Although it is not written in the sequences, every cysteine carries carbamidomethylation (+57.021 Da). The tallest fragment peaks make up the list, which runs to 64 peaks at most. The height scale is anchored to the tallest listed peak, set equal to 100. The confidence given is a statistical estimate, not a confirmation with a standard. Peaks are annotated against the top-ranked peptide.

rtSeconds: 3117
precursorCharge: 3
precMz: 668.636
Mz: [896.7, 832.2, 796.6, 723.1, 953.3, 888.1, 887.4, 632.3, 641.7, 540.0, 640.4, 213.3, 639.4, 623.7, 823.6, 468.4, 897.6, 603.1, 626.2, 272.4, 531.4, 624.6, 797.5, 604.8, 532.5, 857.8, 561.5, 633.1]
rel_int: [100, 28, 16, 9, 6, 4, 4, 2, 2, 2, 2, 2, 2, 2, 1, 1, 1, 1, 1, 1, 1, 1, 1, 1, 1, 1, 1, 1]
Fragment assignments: 723.1: y11(2+), 796.6: y12(2+) +F, 832.2: y13(2+) +A, 896.7: y14(2+) +E, 953.3: y15(2+) +I, 887.4: y14-H2O(2+)
Peptide candidates:
#1 VIEAFYCELCNHYSAK (90%)
Modifications: only the fixed ones
Formula: C89H130N22O27S2
Bond coverage: 5 of 15
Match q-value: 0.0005
Organism: Drosophila melanogaster
Observed mass: 2002.886 Da

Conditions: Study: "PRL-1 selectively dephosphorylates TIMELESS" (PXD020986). The sample originates from Drosophila melanogaster. The sample: strain: S2; material: cells, immunoprecipitated gel band. The peptides come from proteins digested with trypsin. The instrument was LTQ Orbitrap Elite, and the fragmentation method was CID. MS2 resolution: low (0.5 m/z tolerance).